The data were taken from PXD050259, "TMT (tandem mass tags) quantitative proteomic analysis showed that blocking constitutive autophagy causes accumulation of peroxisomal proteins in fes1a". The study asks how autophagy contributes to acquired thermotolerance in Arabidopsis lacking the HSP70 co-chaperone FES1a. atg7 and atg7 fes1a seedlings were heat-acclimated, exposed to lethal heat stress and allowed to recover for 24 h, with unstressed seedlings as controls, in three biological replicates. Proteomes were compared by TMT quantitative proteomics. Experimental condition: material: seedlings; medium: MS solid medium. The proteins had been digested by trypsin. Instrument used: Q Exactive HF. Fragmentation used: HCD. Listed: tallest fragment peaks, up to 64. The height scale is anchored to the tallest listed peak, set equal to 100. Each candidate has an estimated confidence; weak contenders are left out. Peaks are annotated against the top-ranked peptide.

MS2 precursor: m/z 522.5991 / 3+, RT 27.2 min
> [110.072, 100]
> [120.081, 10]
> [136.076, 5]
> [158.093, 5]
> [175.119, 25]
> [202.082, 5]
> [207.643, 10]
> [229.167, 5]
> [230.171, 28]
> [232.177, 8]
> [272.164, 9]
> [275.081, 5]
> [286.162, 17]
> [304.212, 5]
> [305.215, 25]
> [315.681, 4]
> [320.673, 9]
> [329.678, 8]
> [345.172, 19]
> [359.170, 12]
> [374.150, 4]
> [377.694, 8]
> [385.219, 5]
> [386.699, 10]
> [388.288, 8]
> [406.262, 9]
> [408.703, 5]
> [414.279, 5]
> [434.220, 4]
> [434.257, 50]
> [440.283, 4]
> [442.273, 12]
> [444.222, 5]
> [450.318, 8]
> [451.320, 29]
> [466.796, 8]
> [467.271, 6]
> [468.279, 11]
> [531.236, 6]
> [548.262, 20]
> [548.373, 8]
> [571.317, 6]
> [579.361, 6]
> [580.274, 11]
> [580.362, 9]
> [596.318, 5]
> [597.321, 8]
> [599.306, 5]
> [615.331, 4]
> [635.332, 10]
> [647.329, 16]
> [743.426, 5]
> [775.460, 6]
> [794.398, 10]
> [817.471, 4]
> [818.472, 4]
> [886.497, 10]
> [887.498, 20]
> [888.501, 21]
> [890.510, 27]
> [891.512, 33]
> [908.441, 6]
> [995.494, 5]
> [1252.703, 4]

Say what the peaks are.
175.119,y1 +R
434.220,y3 +C[+57.0215]V
548.262,y4 +N
647.329,y5 +V
794.398,y6 +F
908.441,y7 +N
434.257,b1 +[+304.2071]-E
571.317,b2 +H
286.162,b2²⁺
329.678,b3²⁺ +S
386.699,b4²⁺ +N
158.093,y1-NH3
531.236,y4-NH3
320.673,b3-H2O²⁺
377.694,b4-H2O²⁺
406.262,a1
202.082,int(SN)
275.081,int(NC[+57.0215])
374.150,int(VNC[+57.0215])
110.072,imm. H
120.081,imm. F
305.215,intact tag

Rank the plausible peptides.
[+304.2071]-EHSNFVNC[+57.0215]VR - very high, 99%

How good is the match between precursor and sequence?
m/z (calc) = 522.5986; error = +0.9 ppm.

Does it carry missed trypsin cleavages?
The peptide contains none.

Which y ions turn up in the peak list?
y1, y3, y4, y5, y6 and y7.

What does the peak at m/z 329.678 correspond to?
The signal at m/z 329.678 corresponds to b3²⁺, namely the first 3 residues (EHS), charge 2+.